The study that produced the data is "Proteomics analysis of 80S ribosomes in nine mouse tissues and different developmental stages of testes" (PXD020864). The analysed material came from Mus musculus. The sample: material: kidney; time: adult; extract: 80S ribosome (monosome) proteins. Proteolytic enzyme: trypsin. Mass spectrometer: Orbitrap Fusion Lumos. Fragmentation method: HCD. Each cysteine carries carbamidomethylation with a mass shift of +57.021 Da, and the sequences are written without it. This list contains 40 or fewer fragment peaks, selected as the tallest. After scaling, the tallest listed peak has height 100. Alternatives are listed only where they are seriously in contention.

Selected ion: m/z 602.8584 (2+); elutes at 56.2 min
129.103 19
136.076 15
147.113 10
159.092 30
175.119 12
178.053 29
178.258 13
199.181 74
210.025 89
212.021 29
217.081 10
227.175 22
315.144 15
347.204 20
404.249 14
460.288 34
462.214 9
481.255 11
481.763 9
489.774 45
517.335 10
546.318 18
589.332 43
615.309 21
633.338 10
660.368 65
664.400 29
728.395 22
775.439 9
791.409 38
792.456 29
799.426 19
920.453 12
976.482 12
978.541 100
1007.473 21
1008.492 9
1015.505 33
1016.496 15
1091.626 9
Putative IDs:
- IIWQFIKEK, 99%
Chemical formula: C60H93N13O13
Calculated mass: 1203.7016 Da
Share of listed intensity explained: 41%
Bond coverage: 7 of 8
Protein: Isocitrate dehydrogenase [NADP], mitochondrial (Idh2, P54071)
Position in protein: 61-69
Precursor neutral mass: 1203.702 Da
Order not fixed by the main ion series: K7-E8
Fragment ions: 978.541: y7; 199.181: a2; 489.774: y7^2; 159.092: imm. W; 792.456: y6; 664.400: y5; 227.175: b2; 129.103: y1-H2O; 546.318: y8^2; 404.249: y3; 147.113: y1; 517.335: y4; 1091.626: y8; 462.214: internal WQF; 775.439: y6-NH3